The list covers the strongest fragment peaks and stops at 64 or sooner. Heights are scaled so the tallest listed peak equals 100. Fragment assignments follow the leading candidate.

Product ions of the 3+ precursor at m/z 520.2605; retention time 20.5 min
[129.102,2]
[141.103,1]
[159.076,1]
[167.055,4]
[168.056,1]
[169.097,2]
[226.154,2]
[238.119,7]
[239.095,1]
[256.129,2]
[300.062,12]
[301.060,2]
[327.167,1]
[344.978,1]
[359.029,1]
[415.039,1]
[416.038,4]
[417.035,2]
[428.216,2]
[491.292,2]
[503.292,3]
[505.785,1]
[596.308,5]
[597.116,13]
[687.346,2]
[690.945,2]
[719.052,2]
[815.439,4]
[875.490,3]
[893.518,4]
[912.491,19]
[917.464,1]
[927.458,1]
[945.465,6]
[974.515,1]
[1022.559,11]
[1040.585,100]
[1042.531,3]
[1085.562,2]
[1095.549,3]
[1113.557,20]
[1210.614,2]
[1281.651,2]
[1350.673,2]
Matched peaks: b10 945.465, b11 1042.531, b12 1113.557, b13 1210.614, b14 1281.651, y5-H2O 428.216, y7-H2O 596.308, b10-H2O 927.458, b12-H2O 1095.549, b15-H2O 1350.673, a12 1085.562
ID: DKADKASASAPAPASAT, probable
Mods: none
Chemical formula: C64H107N19O26
Calculated mass: 1557.7635 Da
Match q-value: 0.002
Protein match: Integral membrane protein 2C (ITM2C, Q9NQX7)
Protein positions: 16-32
Precursor neutral mass: 1557.760 Da

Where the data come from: Sample source (organism): Homo sapiens. Conditions of this sample: strain: C1R.B*07:02; material: B-lymphoblastoid cells; genotype: transfected with HLA-B*07:02; treatment: uninfected; extract: HLA class I peptides immunopurified with W6/32 antibody; fraction: pool 4. Sample preparation did not include digestion with a protease. Source instrument: Q Exactive.